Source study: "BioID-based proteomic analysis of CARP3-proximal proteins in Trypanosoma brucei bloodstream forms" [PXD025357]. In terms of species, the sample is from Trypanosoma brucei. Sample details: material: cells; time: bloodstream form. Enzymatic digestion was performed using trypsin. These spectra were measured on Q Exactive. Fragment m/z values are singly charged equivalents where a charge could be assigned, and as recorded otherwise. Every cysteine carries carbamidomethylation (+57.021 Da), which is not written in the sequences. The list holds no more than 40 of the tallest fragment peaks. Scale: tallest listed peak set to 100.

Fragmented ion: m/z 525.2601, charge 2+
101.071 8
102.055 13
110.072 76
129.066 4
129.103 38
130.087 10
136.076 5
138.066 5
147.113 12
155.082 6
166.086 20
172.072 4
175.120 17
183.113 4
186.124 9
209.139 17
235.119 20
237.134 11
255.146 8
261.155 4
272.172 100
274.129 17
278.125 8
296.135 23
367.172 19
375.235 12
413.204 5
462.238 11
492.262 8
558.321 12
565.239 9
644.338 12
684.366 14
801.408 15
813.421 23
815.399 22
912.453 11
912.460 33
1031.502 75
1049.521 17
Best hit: HPGNPGDLSR
Reliability: high, 99%
Alternatives: none in contention
Modifications: none | Bonds covered: 5 of 9 | Source protein: Uncharacterized protein (Tb04.3I12.560, Q583E2) | Protein positions: 72-81 | Organism: Trypanosoma brucei | Observed mass: 1048.506 Da | Residues whose order the peaks leave open: G3-N4, P5-D7, L8-S9
Assigned peaks: 110.072: imm(H) | 175.120: y1 | 235.119: b2 | 274.129: b3-H2O | 375.235: y3 | 644.338: y6 | 815.399: y8 | 912.453: y9